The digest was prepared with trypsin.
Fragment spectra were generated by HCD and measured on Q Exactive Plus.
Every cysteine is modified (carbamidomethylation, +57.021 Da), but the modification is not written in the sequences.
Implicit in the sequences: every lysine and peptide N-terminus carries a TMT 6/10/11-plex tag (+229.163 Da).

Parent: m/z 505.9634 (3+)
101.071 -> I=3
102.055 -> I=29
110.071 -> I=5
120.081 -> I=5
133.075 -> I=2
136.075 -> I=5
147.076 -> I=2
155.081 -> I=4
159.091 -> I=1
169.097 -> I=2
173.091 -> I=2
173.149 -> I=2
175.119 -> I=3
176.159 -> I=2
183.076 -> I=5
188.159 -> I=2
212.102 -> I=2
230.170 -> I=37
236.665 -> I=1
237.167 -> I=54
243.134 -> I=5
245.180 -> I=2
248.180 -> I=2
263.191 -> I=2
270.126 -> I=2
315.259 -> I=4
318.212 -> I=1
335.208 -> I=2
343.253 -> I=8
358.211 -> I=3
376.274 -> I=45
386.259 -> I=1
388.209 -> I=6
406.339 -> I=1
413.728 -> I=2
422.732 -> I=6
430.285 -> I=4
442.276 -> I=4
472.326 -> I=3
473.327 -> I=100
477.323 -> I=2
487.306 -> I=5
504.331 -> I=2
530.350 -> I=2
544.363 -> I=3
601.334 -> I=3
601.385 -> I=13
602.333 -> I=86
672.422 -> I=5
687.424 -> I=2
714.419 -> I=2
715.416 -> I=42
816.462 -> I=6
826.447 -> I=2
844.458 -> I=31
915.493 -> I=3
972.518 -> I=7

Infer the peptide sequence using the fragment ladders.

A precursor at m/z 505.9634 with charge 3+ means a neutral mass of 1514.868 Da.

y series, read from the C-terminus, beginning at water plus a proton (19.018):
y1 376.274: +357.256 = K(+229.16)
y2 473.327: +97.053 = P
y3 544.363: +71.036 = A
y4 601.385: +57.022 = G
y5 672.422: +71.037 = A
What remains between the final y ion and the whole peptide (MH+)? 843.45 = a gap, left open

b series, reading in from the N-terminus, initial value a proton (1.007):
b1 343.253: +342.246 = L/I with the terminal +229.16
b2 430.285: +87.032 = S
b3 487.306: +57.021 = G
b4 602.333: +115.027 = D
b5 715.416: +113.083 = L/I
b6 844.458: +129.042 = E
b7 915.493: +71.035 = A
b8 972.518: +57.025 = G
End of the b ladder to MH+ - H2O: 525.35 = a gap, left open

LSGDLEAGAPK matches; calculated mass 1514.871 Da. These steps cannot tell L from I.

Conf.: 0.99
Matched peaks: 376.27 -> y1 | 473.33 -> y2 | 237.17 -> y2^2+ | 544.36 -> y3 | 601.39 -> y4 | 672.42 -> y5 | 343.25 -> b1 | 430.29 -> b2 | 487.31 -> b3 | 602.33 -> b4 | 715.42 -> b5 | 844.46 -> b6 | 915.49 -> b7 | 972.52 -> b8 | 826.45 -> b6-H2O | 315.26 -> a1 | 687.42 -> a5 | 816.46 -> a6 | 169.10 -> int(AP) | 243.13 -> int(LE) | 102.06 -> immonium E | 230.17 -> tag ion